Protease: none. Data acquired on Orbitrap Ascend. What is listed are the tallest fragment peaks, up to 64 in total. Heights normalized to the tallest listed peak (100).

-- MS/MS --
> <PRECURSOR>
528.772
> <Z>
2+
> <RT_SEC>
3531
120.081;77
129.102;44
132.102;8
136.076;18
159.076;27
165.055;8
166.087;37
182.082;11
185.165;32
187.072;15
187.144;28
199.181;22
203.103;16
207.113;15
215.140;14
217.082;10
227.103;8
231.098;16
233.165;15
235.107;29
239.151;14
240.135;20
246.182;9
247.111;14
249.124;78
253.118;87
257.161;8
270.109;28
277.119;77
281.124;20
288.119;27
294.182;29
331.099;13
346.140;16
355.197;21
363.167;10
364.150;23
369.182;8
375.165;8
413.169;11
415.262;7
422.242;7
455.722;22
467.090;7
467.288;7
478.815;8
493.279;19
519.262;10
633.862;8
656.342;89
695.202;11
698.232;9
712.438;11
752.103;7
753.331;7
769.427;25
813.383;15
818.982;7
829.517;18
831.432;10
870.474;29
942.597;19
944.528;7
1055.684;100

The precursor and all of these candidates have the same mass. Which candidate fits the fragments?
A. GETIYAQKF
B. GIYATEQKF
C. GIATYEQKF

A: GETIYAQKF.

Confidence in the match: very high, 99%
Fragment annotation: 166.087 (y1+ +F), 294.182 (y2+ +K), 422.242 (y3+ +Q), 493.279 (y4+ +A), 656.342 (y5+ +Y), 769.427 (y6+ +I), 870.474 (y7+ +T), 187.072 (b2+ +GE), 288.119 (b3+ +T), 270.109 (b3-H2O+), 159.076 (a2+), 363.167 (int. YAQ), 120.081 (imm. F), 136.076 (imm. Y)